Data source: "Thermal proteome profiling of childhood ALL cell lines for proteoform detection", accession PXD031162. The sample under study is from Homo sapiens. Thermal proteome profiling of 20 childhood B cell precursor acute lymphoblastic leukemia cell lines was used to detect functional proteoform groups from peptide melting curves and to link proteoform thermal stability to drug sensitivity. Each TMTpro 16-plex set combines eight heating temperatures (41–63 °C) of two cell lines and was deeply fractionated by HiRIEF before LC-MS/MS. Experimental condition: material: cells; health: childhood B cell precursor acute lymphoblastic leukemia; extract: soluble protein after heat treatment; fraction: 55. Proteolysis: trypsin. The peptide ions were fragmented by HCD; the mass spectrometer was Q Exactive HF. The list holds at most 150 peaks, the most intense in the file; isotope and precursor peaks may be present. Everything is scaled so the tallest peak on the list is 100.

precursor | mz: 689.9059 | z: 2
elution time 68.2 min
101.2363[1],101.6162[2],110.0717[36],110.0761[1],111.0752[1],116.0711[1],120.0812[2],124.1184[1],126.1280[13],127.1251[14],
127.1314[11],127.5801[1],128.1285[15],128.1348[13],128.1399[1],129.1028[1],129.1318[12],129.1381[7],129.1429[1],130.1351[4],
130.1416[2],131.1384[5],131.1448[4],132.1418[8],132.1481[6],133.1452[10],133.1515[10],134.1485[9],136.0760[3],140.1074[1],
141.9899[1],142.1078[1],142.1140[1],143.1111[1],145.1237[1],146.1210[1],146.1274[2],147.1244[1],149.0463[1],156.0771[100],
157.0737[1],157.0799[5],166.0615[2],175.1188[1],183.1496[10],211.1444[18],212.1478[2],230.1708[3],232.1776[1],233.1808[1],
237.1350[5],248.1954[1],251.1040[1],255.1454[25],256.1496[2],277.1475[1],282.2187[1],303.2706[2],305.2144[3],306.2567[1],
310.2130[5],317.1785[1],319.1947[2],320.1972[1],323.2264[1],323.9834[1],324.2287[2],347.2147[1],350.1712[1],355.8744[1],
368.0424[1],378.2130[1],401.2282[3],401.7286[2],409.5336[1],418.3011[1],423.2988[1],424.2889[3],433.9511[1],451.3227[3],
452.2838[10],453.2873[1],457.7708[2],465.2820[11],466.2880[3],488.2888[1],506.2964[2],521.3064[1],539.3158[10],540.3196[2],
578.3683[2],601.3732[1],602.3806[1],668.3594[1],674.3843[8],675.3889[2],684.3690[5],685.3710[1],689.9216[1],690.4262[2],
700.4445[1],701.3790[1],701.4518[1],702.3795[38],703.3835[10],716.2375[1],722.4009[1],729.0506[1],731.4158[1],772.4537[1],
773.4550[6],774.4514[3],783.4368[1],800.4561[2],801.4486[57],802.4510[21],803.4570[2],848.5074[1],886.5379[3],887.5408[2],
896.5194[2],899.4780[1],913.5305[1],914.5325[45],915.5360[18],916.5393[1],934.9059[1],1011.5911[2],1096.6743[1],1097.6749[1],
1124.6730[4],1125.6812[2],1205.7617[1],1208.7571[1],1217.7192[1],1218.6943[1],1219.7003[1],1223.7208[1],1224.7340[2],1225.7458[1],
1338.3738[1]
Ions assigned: 156.0771 y1, 255.1454 y2, 465.2820 y4, 578.3683 y5, 452.2838 b1, 539.3158 b2, 702.3795 b3, 801.4486 b4, 914.5325 b5, 1011.5911 b6, 1124.6730 b7, 237.1350 y2-H2O, 521.3064 b2-H2O, 684.3690 b3-H2O, 783.4368 b4-H2O, 896.5194 b5-H2O, 424.2889 a1, 674.3843 a3, 773.4550 a4, 886.5379 a5, 1096.6743 a7, 183.1496 LP-CO internal, 211.1444 LP internal, 251.1040 SY internal, 310.2130 VLP internal, 324.2287 LPL internal, 350.1712 SYV internal, 423.2988 VLPL internal, 110.0717 imm. H, 120.0812 imm. F, 136.0760 imm. Y, 305.2144 intact tag, 126.1280 tag reporter, 127.1251 tag reporter, 127.1314 tag reporter, 128.1285 tag reporter, 128.1348 tag reporter, 128.1399 tag reporter, 129.1318 tag reporter, 129.1381 tag reporter, 129.1429 tag reporter, 130.1351 tag reporter, 130.1416 tag reporter, 131.1384 tag reporter, 131.1448 tag reporter, 132.1418 tag reporter, 132.1481 tag reporter, 133.1452 tag reporter, 133.1515 tag reporter, 134.1485 tag reporter, 111.0752 imm. H 13C, 157.0799 y1 13C, 212.1478 LP internal 13C, 256.1496 y2 13C, 453.2873 b1 13C, 466.2880 y4 13C, 540.3196 b2 13C, 675.3889 a3 13C, 685.3710 b3-H2O 13C, 703.3835 b3 13C, 774.4514 a4 13C, 802.4510 b4 13C, 803.4570 b4 13C2, 887.5408 a5 13C, 915.5360 b5 13C, 916.5393 b5 13C2, 1097.6749 a7 13C, 1125.6812 b7 13C
Likeliest peptide: [TMTpro]-FSYVLPLVH - firm
Chemical formula: C62[13C]7H104N12[15N]2O15 | Calculated monoisotopic mass: 1377.7981 Da | Neutral mass: 1377.797 Da | Peptide ends: one end was not made by the enzyme | Order not shown by the fragments: none